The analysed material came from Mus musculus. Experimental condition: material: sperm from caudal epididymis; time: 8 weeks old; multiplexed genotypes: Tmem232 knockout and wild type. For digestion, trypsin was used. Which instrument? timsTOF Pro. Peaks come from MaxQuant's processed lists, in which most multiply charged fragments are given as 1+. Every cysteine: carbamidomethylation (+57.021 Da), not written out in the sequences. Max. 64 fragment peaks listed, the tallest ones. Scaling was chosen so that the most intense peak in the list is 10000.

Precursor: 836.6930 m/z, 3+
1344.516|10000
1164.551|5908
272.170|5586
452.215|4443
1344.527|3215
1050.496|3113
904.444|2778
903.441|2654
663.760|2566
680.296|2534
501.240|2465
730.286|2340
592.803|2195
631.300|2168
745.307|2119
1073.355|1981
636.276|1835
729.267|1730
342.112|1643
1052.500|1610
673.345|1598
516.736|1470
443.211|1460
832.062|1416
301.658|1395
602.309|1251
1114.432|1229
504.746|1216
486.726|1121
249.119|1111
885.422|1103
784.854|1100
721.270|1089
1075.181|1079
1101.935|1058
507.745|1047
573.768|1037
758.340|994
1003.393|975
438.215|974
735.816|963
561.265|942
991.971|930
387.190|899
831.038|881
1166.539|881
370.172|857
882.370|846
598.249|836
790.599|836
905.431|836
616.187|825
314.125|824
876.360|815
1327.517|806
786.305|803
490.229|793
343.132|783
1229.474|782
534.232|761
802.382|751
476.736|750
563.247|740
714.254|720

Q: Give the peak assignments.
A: [(272.170, "y2+"), (501.240, "y4+"), (745.307, "y6+"), (1003.393, "y8+"), (1344.516, "y11+"), (602.309, "b5+"), (301.658, "b5++"), (673.345, "b6+"), (802.382, "b7+"), (903.441, "b8+"), (452.215, "b8++"), (1050.496, "b9+"), (1164.551, "b10+"), (631.300, "b11++"), (882.370, "b15++"), (370.172, "y3-NH3+"), (598.249, "y5-H2O+"), (1114.432, "y9-H2O+"), (1229.474, "y10-H2O+"), (1327.517, "y11-NH3+"), (663.760, "y11-H2O++"), (721.270, "y12-NH3++"), (885.422, "b8-H2O+"), (443.211, "b8-H2O++"), (573.768, "b10-H2O++"), (680.296, "b12-NH3++"), (904.444, "b8+ isotope")]

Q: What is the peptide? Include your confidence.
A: RVSVCAETFNPDEEEEDNDPR
How sure: firm
Runners-up: none close

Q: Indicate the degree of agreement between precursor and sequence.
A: The calculated m/z equals 836.6908; accordingly, the error equals +2.6 ppm.